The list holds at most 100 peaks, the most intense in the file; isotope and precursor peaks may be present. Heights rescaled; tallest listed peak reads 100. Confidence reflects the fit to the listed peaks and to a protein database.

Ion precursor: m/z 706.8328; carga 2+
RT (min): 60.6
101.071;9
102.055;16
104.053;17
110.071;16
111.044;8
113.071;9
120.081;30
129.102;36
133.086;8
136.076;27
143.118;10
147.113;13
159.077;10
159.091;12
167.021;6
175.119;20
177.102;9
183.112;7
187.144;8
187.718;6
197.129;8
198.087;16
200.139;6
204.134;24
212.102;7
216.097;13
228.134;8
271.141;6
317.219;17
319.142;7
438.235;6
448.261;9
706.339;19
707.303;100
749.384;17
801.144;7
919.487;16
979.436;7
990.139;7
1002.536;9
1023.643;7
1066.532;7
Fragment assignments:
102.055,Imm-E
104.053,Imm-M
129.102,y1-H2O
147.113,y1
159.077,b2
198.087,b3-H2O
204.134,y2
216.097,b3
317.219,y3
448.261,y4
749.384,y7
919.487,y9
1002.536,y10-CH4SO
1066.532,y10
Interpretation: ASGMM(+15.99)GLTAEMLGK 98%
Modified residues: oxidation on M5 | Calculated mass: 1411.6509 Da | Mass error: +0.1 ppm | Intensity explained: 37% | Backbone bonds with an ion: 9 of 13 | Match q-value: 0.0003 | Neutral mass: 1411.651 Da

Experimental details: The digesting enzyme was trypsin. Data were collected with HCD fragmentation on Q Exactive.